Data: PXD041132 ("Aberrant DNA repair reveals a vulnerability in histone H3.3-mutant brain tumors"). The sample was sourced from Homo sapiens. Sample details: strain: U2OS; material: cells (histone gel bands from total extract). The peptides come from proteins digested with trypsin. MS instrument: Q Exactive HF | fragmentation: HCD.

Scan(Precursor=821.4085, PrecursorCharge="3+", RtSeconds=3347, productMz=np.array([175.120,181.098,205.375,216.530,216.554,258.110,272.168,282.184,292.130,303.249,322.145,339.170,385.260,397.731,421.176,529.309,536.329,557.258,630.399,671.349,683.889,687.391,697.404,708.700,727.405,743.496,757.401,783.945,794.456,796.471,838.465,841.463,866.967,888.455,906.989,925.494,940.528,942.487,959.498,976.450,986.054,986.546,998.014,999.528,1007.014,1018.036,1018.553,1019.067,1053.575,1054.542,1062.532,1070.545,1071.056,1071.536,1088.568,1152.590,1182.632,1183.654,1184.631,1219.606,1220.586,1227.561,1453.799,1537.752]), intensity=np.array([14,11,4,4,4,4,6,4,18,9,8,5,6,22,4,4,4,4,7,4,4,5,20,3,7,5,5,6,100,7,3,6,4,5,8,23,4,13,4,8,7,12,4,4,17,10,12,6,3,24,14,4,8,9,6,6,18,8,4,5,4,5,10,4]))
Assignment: SAYQEAMDISK(+56.03)KEMPPTNPIR
Estimated confidence: 80%
Competing matches: SAYQEAMDISKK(+56.03)EMPPTNPIR [5%]
Too few site-determining ions to place the modification firmly.
Protein match: 14-3-3 protein sigma (SFN, P31947)
Residues: 149-169
Measured neutral mass: 2461.204 Da
What each peak is for the leading candidate:
794.456 y7
1054.542 y9
925.494 y8
397.731 y7++
697.404 y6
1182.632 y10
292.130 int(YQ)
1007.014 y17++
175.120 y1
1062.532 y18-NH3++
942.487 y16++
1453.799 y12
906.989 y15++
1071.056 y18++
322.145 b3
727.405 y12++
385.260 y3
1152.590 y19++
783.945 y13++
841.463 y14++
1537.752 b13
421.176 int(YQE)
998.014 y17-H2O++
258.110 int(QE)
683.889 y11++